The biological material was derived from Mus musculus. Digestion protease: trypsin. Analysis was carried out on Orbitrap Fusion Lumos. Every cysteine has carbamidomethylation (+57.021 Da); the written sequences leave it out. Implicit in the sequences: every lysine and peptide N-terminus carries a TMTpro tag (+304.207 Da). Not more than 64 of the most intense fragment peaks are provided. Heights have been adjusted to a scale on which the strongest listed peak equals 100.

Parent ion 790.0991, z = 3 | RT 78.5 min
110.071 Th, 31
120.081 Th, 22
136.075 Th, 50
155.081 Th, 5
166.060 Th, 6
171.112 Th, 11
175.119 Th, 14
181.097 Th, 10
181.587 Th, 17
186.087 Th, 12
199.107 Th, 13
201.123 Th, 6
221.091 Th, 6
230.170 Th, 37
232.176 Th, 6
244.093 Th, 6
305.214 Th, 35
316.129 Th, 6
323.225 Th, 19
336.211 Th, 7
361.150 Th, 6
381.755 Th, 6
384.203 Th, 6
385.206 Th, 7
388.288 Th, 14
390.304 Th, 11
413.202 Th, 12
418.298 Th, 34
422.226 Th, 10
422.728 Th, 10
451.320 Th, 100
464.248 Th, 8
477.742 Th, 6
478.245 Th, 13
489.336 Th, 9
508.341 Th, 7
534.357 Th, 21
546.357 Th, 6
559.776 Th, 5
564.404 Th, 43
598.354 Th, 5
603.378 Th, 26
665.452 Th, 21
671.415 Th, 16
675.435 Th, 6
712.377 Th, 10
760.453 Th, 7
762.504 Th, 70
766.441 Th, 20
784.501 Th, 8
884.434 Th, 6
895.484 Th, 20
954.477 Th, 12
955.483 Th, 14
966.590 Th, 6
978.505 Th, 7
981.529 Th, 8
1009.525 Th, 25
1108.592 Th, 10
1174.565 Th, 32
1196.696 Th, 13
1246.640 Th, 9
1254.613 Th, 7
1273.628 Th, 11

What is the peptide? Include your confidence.
  LAGGYENVPTVDIHM[+15.9949]K, probability 0.99

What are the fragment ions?
451.320 y1
598.354 y2
418.298 b1
489.336 b2
546.357 b3
603.378 b4
766.441 b5
895.484 b6
1009.525 b7
1108.592 b8
534.357 y2-CH4SO
671.415 y3-CH4SO
784.501 y4-CH4SO
1196.696 y8-CH4SO
390.304 a1
981.529 a7
186.087 internal AGG
413.202 internal PTVD
110.071 immonium H
136.075 immonium Y
305.214 whole tag